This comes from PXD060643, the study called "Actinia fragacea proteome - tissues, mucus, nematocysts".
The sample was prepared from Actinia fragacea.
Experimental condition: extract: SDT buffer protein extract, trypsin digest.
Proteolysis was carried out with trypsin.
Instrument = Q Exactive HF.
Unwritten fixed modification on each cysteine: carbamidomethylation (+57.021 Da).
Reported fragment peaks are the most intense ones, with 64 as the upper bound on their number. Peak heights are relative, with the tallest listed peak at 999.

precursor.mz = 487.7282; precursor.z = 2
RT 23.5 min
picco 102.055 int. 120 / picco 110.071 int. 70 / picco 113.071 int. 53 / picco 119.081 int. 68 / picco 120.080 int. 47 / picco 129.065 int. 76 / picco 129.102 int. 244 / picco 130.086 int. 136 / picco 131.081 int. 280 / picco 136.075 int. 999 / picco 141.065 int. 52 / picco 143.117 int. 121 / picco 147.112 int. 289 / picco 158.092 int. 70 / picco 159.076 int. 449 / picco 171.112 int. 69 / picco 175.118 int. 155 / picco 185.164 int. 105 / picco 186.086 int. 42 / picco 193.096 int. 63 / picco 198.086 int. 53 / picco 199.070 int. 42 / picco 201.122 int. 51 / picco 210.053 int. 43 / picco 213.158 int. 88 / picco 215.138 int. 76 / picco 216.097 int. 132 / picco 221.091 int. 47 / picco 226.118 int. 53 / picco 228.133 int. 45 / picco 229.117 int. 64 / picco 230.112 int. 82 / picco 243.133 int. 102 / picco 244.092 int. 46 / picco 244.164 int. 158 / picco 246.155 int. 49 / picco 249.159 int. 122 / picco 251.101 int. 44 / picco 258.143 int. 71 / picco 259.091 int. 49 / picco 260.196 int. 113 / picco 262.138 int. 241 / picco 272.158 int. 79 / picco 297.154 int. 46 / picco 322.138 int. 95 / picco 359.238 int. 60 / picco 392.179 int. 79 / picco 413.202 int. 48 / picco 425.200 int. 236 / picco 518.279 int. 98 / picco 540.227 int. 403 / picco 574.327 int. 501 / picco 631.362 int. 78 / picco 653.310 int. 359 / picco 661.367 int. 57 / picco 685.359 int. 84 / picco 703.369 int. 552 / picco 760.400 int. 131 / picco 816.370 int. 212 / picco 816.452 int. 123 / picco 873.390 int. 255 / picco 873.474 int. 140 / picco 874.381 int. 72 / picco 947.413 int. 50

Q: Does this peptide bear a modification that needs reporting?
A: The answer is no.

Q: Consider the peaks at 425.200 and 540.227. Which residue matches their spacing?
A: The observed gap, 115.027, agrees with the residue mass of aspartate (D), 115.027.

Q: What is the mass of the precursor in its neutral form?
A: Evaluating 2 × (m/z − 1.00728) gives 973.442 Da.

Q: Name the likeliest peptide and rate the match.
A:
1. TGYIDYDK: 0.99

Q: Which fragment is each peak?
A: [(129.102, "y1-18"), (130.086, "y1-17"), (131.081, "a2"), (136.075, "imm. Y"), (141.065, "b2-18"), (147.112, "y1"), (159.076, "b2"), (193.096, "int GY-28"), (201.122, "int ID-28"), (221.091, "int GY"), (229.117, "int ID"), (262.138, "y2"), (322.138, "b3"), (392.179, "int YID"), (425.200, "y3"), (540.227, "y4"), (653.310, "y5"), (816.370, "y6"), (873.390, "y7")]